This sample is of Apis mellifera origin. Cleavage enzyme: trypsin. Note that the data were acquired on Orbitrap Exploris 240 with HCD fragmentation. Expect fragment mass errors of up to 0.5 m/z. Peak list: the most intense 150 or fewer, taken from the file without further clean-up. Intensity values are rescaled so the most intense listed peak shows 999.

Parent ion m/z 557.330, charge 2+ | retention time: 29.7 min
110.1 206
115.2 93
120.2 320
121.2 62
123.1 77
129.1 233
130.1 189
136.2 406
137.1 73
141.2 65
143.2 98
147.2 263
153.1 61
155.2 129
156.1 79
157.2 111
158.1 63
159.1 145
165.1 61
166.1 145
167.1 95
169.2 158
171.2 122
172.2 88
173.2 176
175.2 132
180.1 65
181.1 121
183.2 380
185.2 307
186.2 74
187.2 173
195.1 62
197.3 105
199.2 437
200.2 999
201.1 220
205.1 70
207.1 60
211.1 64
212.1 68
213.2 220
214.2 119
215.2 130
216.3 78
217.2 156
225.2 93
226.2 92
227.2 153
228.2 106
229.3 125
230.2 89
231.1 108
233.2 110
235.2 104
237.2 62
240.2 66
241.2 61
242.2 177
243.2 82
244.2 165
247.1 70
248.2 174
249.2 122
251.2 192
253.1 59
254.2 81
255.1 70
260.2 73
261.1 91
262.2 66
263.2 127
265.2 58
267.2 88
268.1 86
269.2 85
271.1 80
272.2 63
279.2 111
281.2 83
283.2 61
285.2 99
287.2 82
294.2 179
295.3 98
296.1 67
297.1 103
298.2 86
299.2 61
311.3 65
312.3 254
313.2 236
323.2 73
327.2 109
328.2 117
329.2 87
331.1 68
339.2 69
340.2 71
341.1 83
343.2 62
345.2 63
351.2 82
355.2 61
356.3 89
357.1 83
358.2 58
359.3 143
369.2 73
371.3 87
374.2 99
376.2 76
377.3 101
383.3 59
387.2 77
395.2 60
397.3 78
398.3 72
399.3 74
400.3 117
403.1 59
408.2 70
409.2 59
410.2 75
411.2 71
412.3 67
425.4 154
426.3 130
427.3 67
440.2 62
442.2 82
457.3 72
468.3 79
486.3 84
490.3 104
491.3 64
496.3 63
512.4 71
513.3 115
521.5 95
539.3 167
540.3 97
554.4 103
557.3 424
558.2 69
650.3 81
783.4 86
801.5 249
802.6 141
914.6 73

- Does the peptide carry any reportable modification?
  No, nothing to report.

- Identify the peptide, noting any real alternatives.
  1) AQLPTILETK [very strong]

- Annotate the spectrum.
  [(129.1, "y1-18"), (147.2, "y1"), (183.2, "b2-17"), (200.2, "b2"), (248.2, "y2"), (285.2, "a3"), (313.2, "b3"), (359.3, "y3-18"), (377.3, "y3"), (410.2, "b4"), (490.3, "y4"), (801.5, "y7"), (802.6, "y7 13C"), (914.6, "y8")]

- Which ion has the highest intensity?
  m/z 200.2: b2, the first 2 residues (AQ), charge 1+.

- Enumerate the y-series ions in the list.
  y1, y2, y3, y4, y7 and y8.

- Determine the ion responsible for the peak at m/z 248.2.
  mz=248.2; ion=y2; description=the last 2 residues (TK), charge 1+